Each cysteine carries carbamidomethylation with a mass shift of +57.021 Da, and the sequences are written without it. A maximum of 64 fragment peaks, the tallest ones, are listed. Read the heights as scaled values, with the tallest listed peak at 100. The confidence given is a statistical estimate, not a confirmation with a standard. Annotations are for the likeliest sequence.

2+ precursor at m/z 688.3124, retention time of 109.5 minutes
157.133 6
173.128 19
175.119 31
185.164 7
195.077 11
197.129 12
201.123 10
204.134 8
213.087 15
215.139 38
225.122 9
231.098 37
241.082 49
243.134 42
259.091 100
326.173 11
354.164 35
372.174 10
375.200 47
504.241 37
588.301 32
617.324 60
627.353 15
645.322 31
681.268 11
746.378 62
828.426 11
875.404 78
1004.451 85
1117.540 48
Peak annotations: y1 +R = 175.119, y3 +AE = 375.200, y4 +E = 504.241, y5 +L = 617.324, y6 +E = 746.378, y7 +E = 875.404, y8 +E = 1004.451, y9 +L = 1117.540, b2 +EE = 259.091, b3 +L = 372.174, b2-18 = 241.082, b3-18 = 354.164, a2 = 231.098, int(EL-28) = 215.139, int(EL-18) = 225.122, int(EL) = 243.134
Interpretation: EELEEELEAER
Conf.: almost certain, 99%
Lower-ranked matches: none
Precursor mass error: -3.5 ppm
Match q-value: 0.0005
Precursor neutral mass: 1374.610 Da

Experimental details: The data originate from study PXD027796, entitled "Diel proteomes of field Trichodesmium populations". Sample conditions: organism: Trichodesmium; material: colonies of mixed morphology; setting: open ocean surface, subtropical Atlantic; extract: SDS protein extract, tryptic digest. Protein digestion was performed with trypsin. The instrument was Q Exactive HF.